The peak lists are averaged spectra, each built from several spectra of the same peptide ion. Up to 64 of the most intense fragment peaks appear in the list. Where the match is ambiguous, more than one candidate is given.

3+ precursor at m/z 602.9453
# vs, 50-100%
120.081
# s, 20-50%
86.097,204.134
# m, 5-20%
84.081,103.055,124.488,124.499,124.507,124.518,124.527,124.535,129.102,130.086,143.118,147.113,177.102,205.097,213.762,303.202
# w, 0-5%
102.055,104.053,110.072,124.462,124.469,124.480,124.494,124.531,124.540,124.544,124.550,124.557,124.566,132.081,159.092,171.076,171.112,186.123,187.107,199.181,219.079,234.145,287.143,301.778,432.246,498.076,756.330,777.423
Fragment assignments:
147.113,y1
204.134,y2
303.202,y3
432.246,y4
205.097,b2
129.102,y1-H2O
130.086,y1-NH3
186.123,y2-H2O
187.107,y2-NH3
177.102,a2
143.118,int. GI-CO
171.112,int. GI
84.081,immonium K-NH3
86.097,immonium L/I
102.055,immonium E
104.053,immonium M
110.072,immonium H
120.081,immonium F
Sequence: FGIDMN(deam)TDHTLEEVGK (90%)
Modifications: deamidation on N6; Chemical formula: C77H119N19O29S; Theoretical neutral mass: 1805.8142 Da; Backbone bonds with an ion: 5 of 15

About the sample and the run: The analysed material came from Escherichia coli. Precursor fragmentation: HCD.